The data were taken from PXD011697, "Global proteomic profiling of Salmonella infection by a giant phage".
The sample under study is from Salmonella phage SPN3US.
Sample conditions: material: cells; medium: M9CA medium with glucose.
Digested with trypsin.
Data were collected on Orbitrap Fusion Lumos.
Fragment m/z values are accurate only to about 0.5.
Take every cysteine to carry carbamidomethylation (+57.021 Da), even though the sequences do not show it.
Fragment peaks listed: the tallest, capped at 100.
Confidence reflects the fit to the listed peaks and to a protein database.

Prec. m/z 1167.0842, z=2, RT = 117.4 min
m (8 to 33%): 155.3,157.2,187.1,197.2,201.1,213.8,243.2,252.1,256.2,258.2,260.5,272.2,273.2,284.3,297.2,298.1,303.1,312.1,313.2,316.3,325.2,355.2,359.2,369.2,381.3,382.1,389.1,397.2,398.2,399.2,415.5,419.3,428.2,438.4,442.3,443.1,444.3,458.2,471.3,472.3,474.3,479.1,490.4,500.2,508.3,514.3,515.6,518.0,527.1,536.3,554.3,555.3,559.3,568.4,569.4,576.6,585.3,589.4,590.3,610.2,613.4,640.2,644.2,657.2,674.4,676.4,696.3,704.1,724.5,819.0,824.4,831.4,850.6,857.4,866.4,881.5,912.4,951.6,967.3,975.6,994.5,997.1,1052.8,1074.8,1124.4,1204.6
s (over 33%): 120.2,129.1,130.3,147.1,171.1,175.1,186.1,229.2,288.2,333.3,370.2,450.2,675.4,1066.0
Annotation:
| m/z | ion |
|---|---|
| 175.1 | y(1)+ +R |
| 288.2 | y(2)+ +L |
| 490.4 | y(4)+ +SD |
| 674.4 | y(6)+ +AL |
| 1074.8 | y(19)++ |
| 186.1 | b(2)+ +NA |
| 333.3 | b(3)+ +F |
| 640.2 | b(6)+ +YGS |
| 881.5 | b(8)+ +QI |
| 994.5 | b(9)+ +L |
| 157.2 | y(1)-H2O+ |
| 316.3 | b(3)-NH3+ |
| 479.1 | b(4)-NH3+ |
| 536.3 | b(5)-NH3+ |
| 120.2 | immonium F |
Proposed peptide: NAFYGSQILATQFAM[Oxidation]ALSDLR
ID confidence: confident, 99%
PTMs: oxidation on M15
Chemical formula: C104H161N27O32S
Mass error: +0.7 ppm
Intensity explained: 22%
Cleavages seen: 9 of 20
Protein: Uncharacterized protein (SPN3US_0125, G5DEL8)
Position in protein: 53-73
Organism: Salmonella phage
Neutral mass: 2332.154 Da
Order not fixed by the main ion series: N1-A2, Y4-S6, Q7-I8, A10-M15, A16-L17, S18-D19